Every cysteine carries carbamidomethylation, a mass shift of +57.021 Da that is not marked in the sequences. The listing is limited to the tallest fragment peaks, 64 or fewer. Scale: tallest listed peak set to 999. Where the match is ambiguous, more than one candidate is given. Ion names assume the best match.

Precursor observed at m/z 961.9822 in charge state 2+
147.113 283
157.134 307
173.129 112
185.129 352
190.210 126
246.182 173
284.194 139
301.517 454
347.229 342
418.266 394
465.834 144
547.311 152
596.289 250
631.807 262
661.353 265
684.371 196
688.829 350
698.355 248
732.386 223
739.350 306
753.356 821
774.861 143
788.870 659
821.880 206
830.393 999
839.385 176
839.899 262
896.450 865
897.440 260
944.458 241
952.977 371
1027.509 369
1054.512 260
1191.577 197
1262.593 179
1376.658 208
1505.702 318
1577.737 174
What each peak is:
830.393  b(16)-H2O++
896.450  b(8)
753.356  b(14)++
788.870  b(15)++
418.266  y(4)
952.977  p-H2O++
1027.509  y(10)
185.129  b(2)
688.829  b(13)++
347.229  y(3)
1505.702  b(14)
157.134  a(2)
147.113  y(1)
661.353  y(6)
631.807  b(12)++
1054.512  b(10)
596.289  b(11)++
698.355  y(13)++
732.386  y(7)
1376.658  b(13)
1191.577  b(11)
684.371  b(6)
1262.593  b(12)
839.385  b(16)++
246.182  y(2)
547.311  y(5)
284.194  b(3)
Possible peptides:
- AIVEDRPDGTHANEATVK (confidence 99%)
Elemental formula: C80H131N25O30
Theoretical neutral mass: 1921.9494 Da
Intensity explained: 79%
Bonds covered: 13 of 17
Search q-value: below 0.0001
From protein: Citramalate synthase (cimA, A0ABY6IC80)
Organism: Streptomyces peucetius
Measured neutral mass: 1921.950 Da

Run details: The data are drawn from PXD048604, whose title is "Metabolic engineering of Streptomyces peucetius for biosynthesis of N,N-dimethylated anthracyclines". The sample analysed here came from Streptomyces peucetius subsp. caesius. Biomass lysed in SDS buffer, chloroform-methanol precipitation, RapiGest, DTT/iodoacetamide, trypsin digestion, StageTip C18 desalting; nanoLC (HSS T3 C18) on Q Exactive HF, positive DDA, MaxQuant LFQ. The enzyme used for digestion was trypsin. Note that the data were acquired on Q Exactive HF with HCD fragmentation.